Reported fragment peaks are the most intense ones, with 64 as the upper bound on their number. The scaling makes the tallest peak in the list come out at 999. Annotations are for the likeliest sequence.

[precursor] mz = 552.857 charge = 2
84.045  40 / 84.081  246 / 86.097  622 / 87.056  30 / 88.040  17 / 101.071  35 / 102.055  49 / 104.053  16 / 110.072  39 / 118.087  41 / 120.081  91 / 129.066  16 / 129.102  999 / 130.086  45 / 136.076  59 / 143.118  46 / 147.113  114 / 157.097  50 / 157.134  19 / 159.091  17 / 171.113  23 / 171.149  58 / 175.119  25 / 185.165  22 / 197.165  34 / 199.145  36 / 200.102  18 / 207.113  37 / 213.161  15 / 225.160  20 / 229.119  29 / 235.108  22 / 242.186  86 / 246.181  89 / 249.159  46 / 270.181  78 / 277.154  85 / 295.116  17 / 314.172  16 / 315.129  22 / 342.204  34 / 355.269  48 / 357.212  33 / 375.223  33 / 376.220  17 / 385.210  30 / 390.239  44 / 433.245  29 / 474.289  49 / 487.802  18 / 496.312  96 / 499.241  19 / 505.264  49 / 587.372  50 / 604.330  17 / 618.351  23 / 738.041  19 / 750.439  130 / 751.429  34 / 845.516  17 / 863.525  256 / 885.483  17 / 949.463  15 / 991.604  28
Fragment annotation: 84.045 (imm(E-H2O)) | 84.081 (imm(K-NH3)) | 86.097 (imm(L/I)) | 102.055 (imm(E)) | 129.102 (y1-H2O) | 130.086 (y1-NH3) | 136.076 (imm(Y)) | 147.113 (y1) | 185.165 (internal IV-CO) | 213.161 (internal IV) | 225.160 (b2-NH3) | 229.119 (internal VE) | 242.186 (b2) | 246.181 (y2) | 249.159 (internal LY-CO) | 277.154 (internal LY) | 342.204 (internal IVE) | 355.269 (b3) | 357.212 (y3-H2O) | 375.223 (y3) | 376.220 (internal YIV) | 390.239 (internal LYI) | 474.289 (y4) | 487.802 (y8-NH3^2) | 496.312 (y8^2) | 505.264 (internal YIVE) | 587.372 (y5) | 750.439 (y6) | 845.516 (y7-H2O) | 863.525 (y7) | 991.604 (y8)
Interpretation: IKLYIVEVK (prob. 0.99)
Formula: C54H93N11O13
Theoretical neutral mass: 1103.6954 Da
Matched intensity: 77%
Bond coverage: 8 of 8
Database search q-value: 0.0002
Neutral mass: 1103.699 Da
Stretches of unproven order: none

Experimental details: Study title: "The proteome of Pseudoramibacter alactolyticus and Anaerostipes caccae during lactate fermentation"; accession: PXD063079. Species listed for the study: Anaerostipes caccae and Pseudoramibacter alactolyticus. Sample conditions: material: cells; time: mid-exponential phase. The enzyme used for digestion was trypsin. Instrument: Q Exactive, HCD.